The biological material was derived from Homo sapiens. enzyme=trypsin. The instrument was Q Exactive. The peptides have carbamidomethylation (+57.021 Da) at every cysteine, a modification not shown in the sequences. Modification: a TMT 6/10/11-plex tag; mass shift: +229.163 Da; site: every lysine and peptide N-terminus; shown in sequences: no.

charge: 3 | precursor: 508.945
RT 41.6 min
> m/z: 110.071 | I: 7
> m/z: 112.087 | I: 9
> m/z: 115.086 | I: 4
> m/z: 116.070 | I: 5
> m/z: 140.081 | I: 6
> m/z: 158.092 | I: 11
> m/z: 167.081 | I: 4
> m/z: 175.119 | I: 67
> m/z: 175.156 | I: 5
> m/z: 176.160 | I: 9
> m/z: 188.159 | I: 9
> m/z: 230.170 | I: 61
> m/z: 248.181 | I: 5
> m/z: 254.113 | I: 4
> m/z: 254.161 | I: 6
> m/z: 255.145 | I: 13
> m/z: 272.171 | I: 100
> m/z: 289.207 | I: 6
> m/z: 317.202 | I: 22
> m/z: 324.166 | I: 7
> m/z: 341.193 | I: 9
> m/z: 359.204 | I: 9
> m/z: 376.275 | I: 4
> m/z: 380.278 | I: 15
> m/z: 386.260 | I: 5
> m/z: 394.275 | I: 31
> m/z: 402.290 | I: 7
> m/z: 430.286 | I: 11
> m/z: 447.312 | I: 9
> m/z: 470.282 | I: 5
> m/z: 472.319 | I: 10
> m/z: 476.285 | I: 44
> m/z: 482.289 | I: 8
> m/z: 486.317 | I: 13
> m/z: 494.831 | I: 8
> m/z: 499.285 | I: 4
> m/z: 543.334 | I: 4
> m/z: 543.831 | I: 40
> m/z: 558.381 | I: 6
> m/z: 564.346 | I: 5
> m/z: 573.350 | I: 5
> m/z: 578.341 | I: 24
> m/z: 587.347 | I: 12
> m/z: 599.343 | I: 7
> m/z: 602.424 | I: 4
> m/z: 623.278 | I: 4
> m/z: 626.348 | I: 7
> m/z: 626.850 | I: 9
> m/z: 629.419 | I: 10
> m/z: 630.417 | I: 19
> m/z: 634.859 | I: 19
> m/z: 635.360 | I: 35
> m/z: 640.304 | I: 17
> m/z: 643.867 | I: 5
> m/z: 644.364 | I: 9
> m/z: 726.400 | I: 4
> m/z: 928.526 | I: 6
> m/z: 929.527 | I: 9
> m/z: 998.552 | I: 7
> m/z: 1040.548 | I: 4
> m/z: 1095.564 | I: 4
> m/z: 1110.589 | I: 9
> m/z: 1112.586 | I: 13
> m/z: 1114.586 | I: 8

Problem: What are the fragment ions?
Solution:
y1 +R: 175.119
y2 +P: 272.171
b1 +S: 317.202
b2 +I: 430.286
b3++ +K: 394.275
b5++ +PS: 486.317
b6++ +D: 543.831
y1-NH3: 158.092
y2-H2O: 254.161
y2-NH3: 255.145
y3-H3PO4: 341.193
y6-H3PO4: 640.304
y7-H3PO4++: 499.285
b7-H3PO4++: 578.341
a1: 289.207
a2: 402.290
prec-H3PO4+++: 476.285
R-NH3 immonium: 112.087
whole tag: 230.170

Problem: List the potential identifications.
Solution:
  SIKPSDS[Phospho]PR (almost certain, 98%)

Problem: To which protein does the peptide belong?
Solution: Zinc finger protein 592 (ZNF592, Q92610), residues 342 to 350.